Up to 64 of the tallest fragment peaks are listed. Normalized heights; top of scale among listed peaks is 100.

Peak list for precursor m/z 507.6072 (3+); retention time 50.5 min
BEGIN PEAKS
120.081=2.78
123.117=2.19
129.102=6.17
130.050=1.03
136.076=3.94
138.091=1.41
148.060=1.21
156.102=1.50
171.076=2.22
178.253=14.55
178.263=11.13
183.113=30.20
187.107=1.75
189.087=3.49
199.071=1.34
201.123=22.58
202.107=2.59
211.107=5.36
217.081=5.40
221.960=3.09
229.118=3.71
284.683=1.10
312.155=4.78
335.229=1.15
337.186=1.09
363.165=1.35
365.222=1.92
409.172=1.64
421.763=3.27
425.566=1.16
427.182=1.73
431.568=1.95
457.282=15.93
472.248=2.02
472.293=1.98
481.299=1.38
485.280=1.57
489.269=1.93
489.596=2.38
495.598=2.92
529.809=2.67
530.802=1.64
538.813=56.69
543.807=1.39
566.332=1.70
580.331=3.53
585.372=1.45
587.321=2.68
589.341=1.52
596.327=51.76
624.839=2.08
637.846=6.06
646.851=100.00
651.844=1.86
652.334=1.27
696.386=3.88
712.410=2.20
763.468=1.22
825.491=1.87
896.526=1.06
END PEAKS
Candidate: EVTDYAIARRIVD (secure, 98%)
Modifications: none
Formula: C66H109N19O22
Monoisotopic mass: 1519.7995 Da
Error: +0.2 ppm
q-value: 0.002
Protein: DNA replication licensing factor MCM6 (MCM6, Q14566)
Taxon: Homo sapiens
Precursor neutral mass: 1519.800 Da
Stretches of unproven order: A8-D13
What each peak is:
| m/z | ion |
|---|---|
| 365.22 | y6^2 |
| 421.76 | y7^2 |
| 457.28 | y8^2 |
| 538.81 | y9^2 |
| 596.33 | y10^2 |
| 646.85 | y11^2 |
| 431.57 | y11^3 |
| 696.39 | y12^2 |
| 229.12 | b2 |
| 712.41 | y6-NH3 |
| 825.49 | y7-NH3 |
| 896.53 | y8-NH3 |
| 529.81 | y9-H2O^2 |
| 587.32 | y10-H2O^2 |
| 637.85 | y11-H2O^2 |
| 211.11 | b2-H2O |
| 312.16 | b3-H2O |
| 427.18 | b4-H2O |
| 201.12 | a2 |
| 189.09 | int(TD-CO) |
| 199.07 | int(TD-H2O) |
| 217.08 | int(TD) |
| 136.08 | immonium Y |

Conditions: Taxonomy: Homo sapiens. Enzyme field: none; sample not digested. MS2 spectra: HCD, acquired on Orbitrap Fusion Lumos.